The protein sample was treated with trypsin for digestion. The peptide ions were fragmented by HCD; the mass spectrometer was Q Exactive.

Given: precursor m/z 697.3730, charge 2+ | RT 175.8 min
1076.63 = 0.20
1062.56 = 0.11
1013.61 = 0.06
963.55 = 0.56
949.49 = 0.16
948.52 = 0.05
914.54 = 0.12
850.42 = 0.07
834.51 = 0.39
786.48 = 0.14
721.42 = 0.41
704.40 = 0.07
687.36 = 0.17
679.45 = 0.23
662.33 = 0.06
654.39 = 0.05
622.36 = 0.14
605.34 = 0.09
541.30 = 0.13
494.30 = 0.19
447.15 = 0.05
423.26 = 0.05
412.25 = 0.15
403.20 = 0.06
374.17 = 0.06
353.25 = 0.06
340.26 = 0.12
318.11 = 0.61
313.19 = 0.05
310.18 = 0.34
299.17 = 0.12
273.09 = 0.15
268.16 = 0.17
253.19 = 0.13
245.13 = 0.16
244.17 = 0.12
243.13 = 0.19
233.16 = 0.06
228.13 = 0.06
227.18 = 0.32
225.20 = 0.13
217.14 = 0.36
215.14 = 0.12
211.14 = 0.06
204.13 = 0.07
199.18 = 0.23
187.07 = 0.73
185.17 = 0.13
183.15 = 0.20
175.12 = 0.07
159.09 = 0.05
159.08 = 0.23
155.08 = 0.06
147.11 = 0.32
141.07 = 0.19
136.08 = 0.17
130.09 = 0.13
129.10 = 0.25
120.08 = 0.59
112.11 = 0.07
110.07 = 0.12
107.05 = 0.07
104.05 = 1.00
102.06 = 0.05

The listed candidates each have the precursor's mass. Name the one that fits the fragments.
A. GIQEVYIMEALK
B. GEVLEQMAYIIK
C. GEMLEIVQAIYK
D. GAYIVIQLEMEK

C; GEMLEIVQAIYK. Looking at matched b and y ions, we get 3 for A, 2 for B, 11 for C and 1 for D.

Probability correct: 0.99
Matched peaks: 147.11 [y1 +K]; 310.18 [y2 +Y]; 423.26 [y3 +I]; 494.30 [y4 +A]; 622.36 [y5 +Q]; 721.42 [y6 +V]; 834.51 [y7 +I]; 963.55 [y8 +E]; 1076.63 [y9 +L]; 187.07 [b2 +GE]; 318.11 [b3 +M]; 129.10 [y1-H2O]; 130.09 [y1-NH3]; 704.40 [y6-NH3]; 159.08 [a2]; 215.14 [internal LE-CO]; 217.14 [internal ML-CO]; 228.13 [internal VQ]; 243.13 [internal LE]; 245.13 [internal ML]; 299.17 [internal VQA]; 313.19 [internal QAI]; 374.17 [internal EML]; 412.25 [internal IVQA]; 102.06 [imm(E)]; 104.05 [imm(M)]; 136.08 [imm(Y)]
Apparently also in the isolation window: GPLLVQGLTLGGLR (2+), giving 155.08 [b2]; 175.12 [y1]; 268.16 [b3]; 786.48 [y8]; 914.54 [y9]; 1013.61 [y10]